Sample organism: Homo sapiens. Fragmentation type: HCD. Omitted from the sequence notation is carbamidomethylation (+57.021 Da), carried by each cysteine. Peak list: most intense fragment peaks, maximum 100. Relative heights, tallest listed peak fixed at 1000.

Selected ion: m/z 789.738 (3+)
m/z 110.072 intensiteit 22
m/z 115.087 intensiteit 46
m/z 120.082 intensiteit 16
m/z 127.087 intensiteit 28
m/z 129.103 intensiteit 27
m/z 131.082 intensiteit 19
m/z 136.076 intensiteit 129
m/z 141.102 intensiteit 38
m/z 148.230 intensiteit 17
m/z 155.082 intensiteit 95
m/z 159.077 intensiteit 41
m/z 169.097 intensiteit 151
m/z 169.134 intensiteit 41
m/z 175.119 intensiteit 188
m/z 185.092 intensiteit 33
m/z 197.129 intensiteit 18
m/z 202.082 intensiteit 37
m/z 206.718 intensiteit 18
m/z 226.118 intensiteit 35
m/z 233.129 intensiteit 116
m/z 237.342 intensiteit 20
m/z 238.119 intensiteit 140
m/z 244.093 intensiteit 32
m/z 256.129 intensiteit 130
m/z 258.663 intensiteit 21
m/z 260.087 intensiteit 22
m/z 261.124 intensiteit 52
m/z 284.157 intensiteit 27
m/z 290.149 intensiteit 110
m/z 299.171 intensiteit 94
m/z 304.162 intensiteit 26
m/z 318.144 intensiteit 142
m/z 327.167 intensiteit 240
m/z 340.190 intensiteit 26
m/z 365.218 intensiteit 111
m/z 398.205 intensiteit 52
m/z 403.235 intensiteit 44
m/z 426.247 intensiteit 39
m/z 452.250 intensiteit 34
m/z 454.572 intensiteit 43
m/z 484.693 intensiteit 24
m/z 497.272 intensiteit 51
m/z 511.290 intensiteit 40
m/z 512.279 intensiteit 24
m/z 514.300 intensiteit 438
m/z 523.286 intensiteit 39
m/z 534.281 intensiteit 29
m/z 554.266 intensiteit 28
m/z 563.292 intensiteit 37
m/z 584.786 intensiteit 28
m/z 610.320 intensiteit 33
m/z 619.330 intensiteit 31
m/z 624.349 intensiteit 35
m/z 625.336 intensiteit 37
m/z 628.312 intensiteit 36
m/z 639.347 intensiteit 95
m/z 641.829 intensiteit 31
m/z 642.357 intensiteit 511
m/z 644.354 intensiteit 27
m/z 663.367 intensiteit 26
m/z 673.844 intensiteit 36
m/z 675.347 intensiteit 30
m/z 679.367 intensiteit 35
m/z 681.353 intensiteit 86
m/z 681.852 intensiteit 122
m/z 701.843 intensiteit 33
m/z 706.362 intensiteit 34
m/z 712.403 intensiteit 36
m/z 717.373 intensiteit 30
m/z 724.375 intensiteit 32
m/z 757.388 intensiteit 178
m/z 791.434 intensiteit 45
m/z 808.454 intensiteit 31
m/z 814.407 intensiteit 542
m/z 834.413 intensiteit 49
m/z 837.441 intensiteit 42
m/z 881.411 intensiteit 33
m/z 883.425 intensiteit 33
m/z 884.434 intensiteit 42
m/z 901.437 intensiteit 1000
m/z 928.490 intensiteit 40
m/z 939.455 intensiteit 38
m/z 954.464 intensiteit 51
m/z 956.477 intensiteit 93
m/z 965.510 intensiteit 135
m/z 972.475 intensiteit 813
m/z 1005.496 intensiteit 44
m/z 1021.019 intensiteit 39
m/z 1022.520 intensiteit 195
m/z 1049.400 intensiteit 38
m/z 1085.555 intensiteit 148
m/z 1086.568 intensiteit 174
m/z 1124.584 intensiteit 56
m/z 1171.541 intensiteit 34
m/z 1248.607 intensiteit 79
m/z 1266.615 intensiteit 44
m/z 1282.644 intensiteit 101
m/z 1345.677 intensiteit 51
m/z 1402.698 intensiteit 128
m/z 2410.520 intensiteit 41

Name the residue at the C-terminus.
Arginine, symbol R.

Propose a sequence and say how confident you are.
ASPAPVSNLQGPYLASGDQPLER, probability 0.99

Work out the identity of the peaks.
901.437,y8
972.475,y9
814.407,y7
642.357,y5
514.300,y4
327.167,b4
1022.520,b11
175.119,y1
757.388,y6
169.097,PA internal
1085.555,y10
318.144,GPY internal
238.119,b3-H2O
965.510,b10
256.129,b3
136.076,immonium Y
1402.698,y13
233.129,PY-CO internal
365.218,PAPV internal
1282.644,b13
155.082,GP internal
639.347,PVSNLQ internal
299.171,a4
1248.607,y11
398.205,PVSN internal
261.124,PY internal
1345.677,y12
954.464,y9-H2O
497.272,y4-NH3
1005.496,b11-NH3
837.441,b9
159.077,b2
169.134,PV-CO internal
511.290,PVSNL internal
523.286,b6
1021.019,y19(2+)
141.102,PA-CO internal
202.082,SN internal
625.336,y5-NH3
624.349,y5-H2O
226.118,QP internal
706.362,b8-H2O
452.250,PAPVS internal
185.092,SP internal
701.843,y13(2+)
883.425,y8-H2O
610.320,b7
244.093,DQ internal
534.281,y10-H2O(2+)
127.087,GP-CO internal
304.162,y2
260.087,SGD internal
131.082,a2
197.129,PV internal

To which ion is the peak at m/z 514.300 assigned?
The ion observed at m/z 514.300 is y4. It represents the last 4 residues (PLER), charge 1+.

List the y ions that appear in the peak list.
y1, y2, y4, y5, y6, y7, y8, y9, y10, y11, y12, y13 and y19.

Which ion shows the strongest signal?
At m/z 901.437 the ion is y8, which denotes the last 8 residues (SGDQPLER), charge 1+.

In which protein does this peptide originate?
Voltage-dependent L-type calcium channel subunit beta-1 (CACNB1, Q02641), residues 435 to 457.